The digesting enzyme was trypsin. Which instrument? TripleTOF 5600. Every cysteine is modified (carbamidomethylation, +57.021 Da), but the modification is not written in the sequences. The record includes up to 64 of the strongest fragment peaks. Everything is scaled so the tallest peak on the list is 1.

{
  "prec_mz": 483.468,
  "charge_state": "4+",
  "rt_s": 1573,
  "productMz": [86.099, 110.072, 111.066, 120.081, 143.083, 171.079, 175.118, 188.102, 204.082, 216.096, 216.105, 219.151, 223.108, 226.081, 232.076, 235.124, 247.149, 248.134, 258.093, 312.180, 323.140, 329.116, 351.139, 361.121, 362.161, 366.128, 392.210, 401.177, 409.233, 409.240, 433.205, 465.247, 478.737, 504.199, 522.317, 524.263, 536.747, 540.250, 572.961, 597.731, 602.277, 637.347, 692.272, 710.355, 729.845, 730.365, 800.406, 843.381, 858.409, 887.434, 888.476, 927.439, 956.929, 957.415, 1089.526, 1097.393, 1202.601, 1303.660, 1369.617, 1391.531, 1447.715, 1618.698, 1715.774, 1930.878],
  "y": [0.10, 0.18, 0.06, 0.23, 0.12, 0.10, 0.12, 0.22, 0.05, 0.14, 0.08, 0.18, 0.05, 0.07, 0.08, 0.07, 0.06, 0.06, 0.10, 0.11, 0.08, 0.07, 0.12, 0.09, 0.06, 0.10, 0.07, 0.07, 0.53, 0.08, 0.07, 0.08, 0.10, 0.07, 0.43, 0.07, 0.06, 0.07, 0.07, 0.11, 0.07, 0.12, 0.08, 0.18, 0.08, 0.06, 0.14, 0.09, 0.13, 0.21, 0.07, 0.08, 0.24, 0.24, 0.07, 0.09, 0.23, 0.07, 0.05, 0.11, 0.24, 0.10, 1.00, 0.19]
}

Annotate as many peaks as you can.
[(175.12, "y1"), (312.18, "y2"), (409.23, "y3"), (522.32, "y4"), (637.35, "y5"), (800.41, "y6"), (887.43, "y7"), (729.85, "y12²⁺"), (1618.70, "y13"), (540.25, "y13³⁺"), (1715.77, "y14"), (858.41, "y14²⁺"), (216.10, "b2"), (392.21, "y3-NH3"), (1369.62, "y11-H2O"), (1391.53, "b12-H2O"), (188.10, "a2"), (1930.88, "precursor"), (204.08, "CA-CO internal"), (232.08, "CA internal"), (235.12, "PH internal"), (258.09, "PC internal"), (361.12, "CAE internal"), (366.13, "SYD internal"), (692.27, "PCAEFS internal"), (110.07, "Imm-H"), (120.08, "Imm-F")]

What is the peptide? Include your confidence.
NTPCAEFSHSYDIPHR
P(correct): 99%